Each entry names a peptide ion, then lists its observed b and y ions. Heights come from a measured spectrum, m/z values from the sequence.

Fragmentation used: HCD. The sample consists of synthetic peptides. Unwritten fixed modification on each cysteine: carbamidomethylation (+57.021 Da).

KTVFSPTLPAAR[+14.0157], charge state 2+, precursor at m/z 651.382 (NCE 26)
189.135 : 5.00 y1
230.150 : 10.00 b2
329.218 : 14.00 b3
370.227 : 7.00 y7++
413.743 : 2.00 y8++
428.262 : 15.00 y4
476.287 : 17.00 b4
541.346 : 1.00 y5
563.319 : 29.00 b5
587.335 : 3.00 y11++
642.393 : 50.00 y6
739.446 : 100.00 y7
826.478 : 60.99 y8
874.503 : 7.00 b8
973.547 : 58.01 y9
1072.615 : 34.01 y10
1113.630 : 4.00 b11
1173.663 : 25.00 y11

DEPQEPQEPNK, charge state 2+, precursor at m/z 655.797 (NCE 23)
245.077 : 4.00 b2
358.208 : 5.00 y3
470.188 : 1.00 b4
533.762 : 100.00 y9++
599.231 : 5.00 b5
712.362 : 14.00 y6
841.405 : 4.00 y7
953.385 : 2.00 b8
969.464 : 1.00 y8
1066.516 : 6.00 y9

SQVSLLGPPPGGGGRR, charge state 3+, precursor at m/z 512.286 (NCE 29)
175.119 : 5.00 y1
216.098 : 49.00 b2
315.166 : 12.00 b3
328.683 : 2.00 y7++
377.209 : 8.00 y8++
402.198 : 5.00 b4
425.736 : 33.01 y9++
454.246 : 85.01 y10++
502.284 : 1.00 y5
510.789 : 62.01 y11++
515.282 : 3.00 b5
567.331 : 25.00 y12++
610.847 : 100.00 y13++
628.366 : 3.00 b6
656.359 : 6.00 y7
660.381 : 89.99 y14++
685.388 : 1.00 b7
753.411 : 6.00 y8
907.486 : 1.00 y10

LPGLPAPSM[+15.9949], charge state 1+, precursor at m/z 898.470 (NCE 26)
211.144 : 1.00 b2
268.166 : 6.00 b3
350.138 : 45.00 y3
381.250 : 8.00 b4
421.175 : 2.00 y4
478.302 : 3.00 b5
518.228 : 100.00 y5
549.340 : 48.00 b6
631.312 : 5.00 y6
646.392 : 1.00 b7
688.333 : 7.00 y7
733.424 : 6.00 b8
785.386 : 13.00 y8

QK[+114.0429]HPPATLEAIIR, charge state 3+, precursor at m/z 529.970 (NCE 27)
175.119 : 13.00 y1
288.203 : 9.00 y2
357.729 : 6.00 y6++
371.204 : 3.00 b2
387.206 : 5.00 b6++
401.287 : 15.00 y3
408.253 : 1.00 y7++
437.730 : 6.00 b7++
472.324 : 50.98 y4
492.298 : 9.00 y9++
494.272 : 5.00 b8++
508.263 : 27.00 b3
540.824 : 100.00 y10++
558.793 : 6.00 b9++
594.312 : 3.00 b10++
601.367 : 79.00 y5
605.315 : 1.00 b4
609.354 : 5.00 y11++
650.854 : 1.00 b11++
714.451 : 28.00 y6
730.423 : 3.00 y12++
773.405 : 3.00 b6
815.499 : 21.00 y7
874.453 : 3.00 b7
886.536 : 8.00 y8
983.588 : 8.00 y9
1080.641 : 4.00 y10

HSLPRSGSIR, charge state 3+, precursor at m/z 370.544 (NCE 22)
175.119 : 4.00 y1
225.098 : 7.00 b2
296.172 : 3.00 b5++
338.182 : 2.00 b3
386.725 : 7.00 y7++
411.714 : 3.00 b8++
432.257 : 2.00 y4
443.267 : 22.00 y8++
468.257 : 4.00 b9++
486.783 : 100.00 y9++
519.289 : 4.00 y5

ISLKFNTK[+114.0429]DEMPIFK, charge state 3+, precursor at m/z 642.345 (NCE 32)
147.113 : 33.01 y1
201.123 : 62.99 b2
294.181 : 79.00 y2
295.189 : 9.00 b5++
407.265 : 7.00 y3
442.302 : 5.00 b4
504.318 : 100.00 y4
561.287 : 11.00 y8++
581.317 : 3.00 b9++
589.371 : 9.00 b5
611.810 : 9.00 y9++
635.359 : 32.01 y5
645.838 : 3.00 b10++
703.414 : 11.00 b6
742.366 : 11.00 y11++
759.885 : 5.00 b12++
764.401 : 29.00 y6
804.461 : 14.00 b7
806.414 : 48.00 y12++
816.427 : 4.00 b13++
862.956 : 36.01 y13++
879.428 : 83.01 y7
906.472 : 91.99 y14++
1121.566 : 14.00 y8
1222.614 : 17.00 y9
1336.657 : 18.99 y10
1483.725 : 16.00 y11

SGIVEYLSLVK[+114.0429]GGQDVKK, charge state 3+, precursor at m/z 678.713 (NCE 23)
145.061 : 2.00 b2
258.145 : 21.00 b3
357.213 : 8.00 b4
374.276 : 1.00 y3
486.256 : 4.00 b5
487.275 : 3.00 y8++
536.809 : 2.00 y9++
636.867 : 8.00 y11++
649.319 : 2.00 b6
693.409 : 10.00 y12++
731.405 : 4.00 y7
762.403 : 1.00 b7
774.941 : 27.00 y13++
839.462 : 68.02 y14++
880.465 : 1.00 b16++
888.996 : 100.00 y15++
944.512 : 1.00 b17++
945.538 : 6.00 y16++
973.543 : 3.00 y8
974.049 : 3.00 y17++
1072.611 : 1.00 y9

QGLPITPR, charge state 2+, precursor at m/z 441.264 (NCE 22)
186.087 : 10.00 b2
272.172 : 10.00 y2
292.182 : 73.00 y5++
299.171 : 45.00 b3
348.724 : 6.00 y6++
373.219 : 18.01 y3
486.303 : 6.00 y4
583.356 : 100.00 y5
696.440 : 5.00 y6
753.462 : 4.00 y7